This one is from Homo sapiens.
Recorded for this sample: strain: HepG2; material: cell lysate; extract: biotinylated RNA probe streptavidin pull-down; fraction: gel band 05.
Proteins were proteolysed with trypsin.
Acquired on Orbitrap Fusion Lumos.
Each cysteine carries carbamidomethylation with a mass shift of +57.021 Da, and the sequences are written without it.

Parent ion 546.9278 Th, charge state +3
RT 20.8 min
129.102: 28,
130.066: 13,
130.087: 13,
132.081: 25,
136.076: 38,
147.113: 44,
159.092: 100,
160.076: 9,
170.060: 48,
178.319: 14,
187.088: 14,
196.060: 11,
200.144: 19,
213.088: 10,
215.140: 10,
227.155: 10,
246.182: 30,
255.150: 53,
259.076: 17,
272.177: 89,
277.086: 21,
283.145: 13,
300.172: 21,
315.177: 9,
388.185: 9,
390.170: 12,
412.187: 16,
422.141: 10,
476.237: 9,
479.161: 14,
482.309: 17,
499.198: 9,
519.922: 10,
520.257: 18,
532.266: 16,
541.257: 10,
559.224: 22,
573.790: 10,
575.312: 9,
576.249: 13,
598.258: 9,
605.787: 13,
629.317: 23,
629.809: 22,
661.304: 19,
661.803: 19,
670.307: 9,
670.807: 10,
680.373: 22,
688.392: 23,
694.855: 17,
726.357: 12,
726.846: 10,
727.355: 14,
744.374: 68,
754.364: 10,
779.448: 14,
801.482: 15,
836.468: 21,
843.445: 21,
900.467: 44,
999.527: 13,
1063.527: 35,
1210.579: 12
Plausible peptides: {"WLEM[Oxidation]YGVDM[Oxidation]HVVK": "99%"}
Mods: oxidation on M4 and oxidation on M9 | Elemental formula: C74H111N17O21S2 | Mass error: +2.1 ppm | Matched intensity: 64% | Bond coverage: 11 of 12 | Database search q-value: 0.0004 | Protein: Band 4.1-like protein 5 (EPB41L5, Q9HCM4) | Residues: 226-238 | Neutral mass: 1637.762 Da | Order not shown by the fragments: H10-V11
Marked peaks: {"y1": 147.113, "y2": 246.182, "y4": 482.309, "y5(2+)": 315.177, "y6": 744.374, "y7": 843.445, "y8": 900.467, "y9": 1063.527, "y9(2+)": 532.266, "y10": 1210.579, "y10(2+)": 605.787, "y11(2+)": 670.307, "y12(2+)": 726.846, "b2": 300.172, "b4": 576.249, "y1-H2O": 129.102, "y1-NH3": 130.087, "y6-CH4SO": 680.373, "y6-H2O": 726.357, "y6-NH3": 727.355, "y7-CH4SO": 779.448, "y8-CH4SO": 836.468, "y9-CH4SO": 999.527, "y10-CH4SO(2+)": 573.790, "y11-H2O(2+)": 661.304, "a2": 272.177, "prec-NH3(3+)": 541.257, "int. EM[Oxidation]-H2O": 259.076, "int. EM[Oxidation]": 277.086, "int. LEM[Oxidation]": 390.170, "int. VDM[Oxidation]H": 499.198, "imm Y": 136.076, "imm W": 159.092, "y11-H2O(2+) iso1": 661.803, "y11(2+) iso1": 670.807}